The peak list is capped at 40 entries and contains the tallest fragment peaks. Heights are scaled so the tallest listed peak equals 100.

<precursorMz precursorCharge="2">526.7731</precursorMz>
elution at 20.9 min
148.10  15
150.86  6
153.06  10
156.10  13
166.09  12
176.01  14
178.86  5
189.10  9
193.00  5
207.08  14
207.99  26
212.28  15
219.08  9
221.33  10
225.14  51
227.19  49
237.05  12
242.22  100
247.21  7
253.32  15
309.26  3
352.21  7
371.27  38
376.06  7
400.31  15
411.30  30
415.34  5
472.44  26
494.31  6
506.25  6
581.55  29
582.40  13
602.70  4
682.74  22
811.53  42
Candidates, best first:
#1 LQETSQLPH - 99%
PTMs: none | Formula: C45H73N13O16 | Precursor error: +1.7 ppm | Termini: one end was not made by the enzyme
Ion assignments: 156.10 [y1] | 225.14 [b2-NH3] | 242.22 [b2] | 253.32 [y2] | 371.27 [b3] | 472.44 [b4] | 494.31 [y4] | 581.55 [y5] | 582.40 [y5 iso1] | 682.74 [y6] | 811.53 [y7]

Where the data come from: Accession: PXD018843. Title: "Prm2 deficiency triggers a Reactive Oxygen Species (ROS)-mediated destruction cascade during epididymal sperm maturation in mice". The sample was taken from Mus musculus. The digesting enzyme was trypsin. Instrument: LTQ Orbitrap Elite; fragmentation: CID. Fragment tolerance: 0.5 m/z.